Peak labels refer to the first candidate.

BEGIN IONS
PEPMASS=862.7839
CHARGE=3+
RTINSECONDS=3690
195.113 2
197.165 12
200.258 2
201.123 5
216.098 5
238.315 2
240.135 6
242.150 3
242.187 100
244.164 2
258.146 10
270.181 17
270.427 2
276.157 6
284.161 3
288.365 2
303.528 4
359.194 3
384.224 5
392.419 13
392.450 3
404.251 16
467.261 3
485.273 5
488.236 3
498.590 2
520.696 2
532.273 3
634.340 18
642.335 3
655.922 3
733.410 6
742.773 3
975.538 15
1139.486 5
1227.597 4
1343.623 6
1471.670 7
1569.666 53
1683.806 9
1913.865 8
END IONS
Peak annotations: y2 +EK at 276.157; y3 +K at 404.251; y5 +TE at 634.340; y6 +V at 733.410; y8 +EL at 975.538; b2 +[Carbamidomethyl]-LV at 270.181; b3 +N at 384.224; b4 +T at 485.273; y2-H2O at 258.146; b4-H2O at 467.261; a2 at 242.187; int(VT) at 201.123; int(NT) at 216.098; int(LQ) at 242.150; int(TEK) at 359.194; int(TEKE) at 488.236
Peptide candidates:
1) [Carbamidomethyl]-LVNTLQADADRLEDELVTEKEK, tentative, 40%
2) anything else, tentative, 60%
Measured neutral mass: 2585.330 Da

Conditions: Source organism: Schistosoma mansoni. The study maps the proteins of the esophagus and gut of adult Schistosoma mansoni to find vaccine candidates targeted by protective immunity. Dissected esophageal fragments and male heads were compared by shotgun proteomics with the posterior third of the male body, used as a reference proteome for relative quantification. Recorded for this sample: material: esophageal fragment; time: adult, 45 days after mouse infection. Proteins were proteolysed with trypsin.